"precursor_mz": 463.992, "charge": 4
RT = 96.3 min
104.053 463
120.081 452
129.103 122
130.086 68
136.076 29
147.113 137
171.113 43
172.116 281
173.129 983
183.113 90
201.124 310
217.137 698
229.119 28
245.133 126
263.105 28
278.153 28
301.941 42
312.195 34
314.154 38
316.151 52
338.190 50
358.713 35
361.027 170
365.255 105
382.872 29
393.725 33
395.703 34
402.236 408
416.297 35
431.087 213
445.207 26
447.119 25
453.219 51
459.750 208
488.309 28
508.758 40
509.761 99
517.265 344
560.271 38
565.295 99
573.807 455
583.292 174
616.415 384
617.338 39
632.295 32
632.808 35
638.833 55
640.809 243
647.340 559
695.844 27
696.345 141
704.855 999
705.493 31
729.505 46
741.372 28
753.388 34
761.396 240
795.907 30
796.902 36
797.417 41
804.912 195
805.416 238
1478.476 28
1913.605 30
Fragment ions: 104.053 imm(M) | 120.081 imm(F) | 129.103 y(1)-H2O | 130.086 y(1)-NH3 | 147.113 y(1) | 173.129 LS-CO internal | 183.113 LS-H2O internal | 201.124 LS internal | 217.137 a(2) | 229.119 LD internal | 245.133 b(2) | 263.105 DF internal | 314.154 b(3)-H2O | 316.151 SLD internal | 382.872 y(9)+++ | 393.725 y(6)-NH3++ | 402.236 y(6)++ | 459.750 y(7)++ | 508.758 y(8)-NH3++ | 517.265 y(8)++ | 560.271 b(5) | 565.295 y(9)-NH3++ | 573.807 y(9)++ | 638.833 y(10)-NH3++ | 647.340 y(10)++ | 695.844 y(11)-H2O++ | 696.345 y(11)-NH3++ | 704.855 y(11)++ | 761.396 y(12)++ | 795.907 y(13)-H2O++ | 796.902 b(13)++ | 804.912 y(13)++ | 805.416 y(13)++ isotope
Putative peptide: MLSLDFLDDVRRMNK
Match confidence: 0.99
Formula: C79H133N23O24S2 | Calculated mass: 1851.9335 Da | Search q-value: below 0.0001 | Protein match: Signal peptidase complex catalytic subunit SEC11A (Sec11a, Q9R0P6) | Residues: 1-15 | Organism: Mus musculus

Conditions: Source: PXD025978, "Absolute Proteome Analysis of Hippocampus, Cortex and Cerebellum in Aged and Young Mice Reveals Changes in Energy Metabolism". The sample originates from Mus musculus. Sample details: strain: C57BL/10J; extract: SDS lysate, MED FASP LysC and trypsin digest. Enzyme used for proteolysis: trypsin. Instrument = Q Exactive HF; fragmentation = HCD.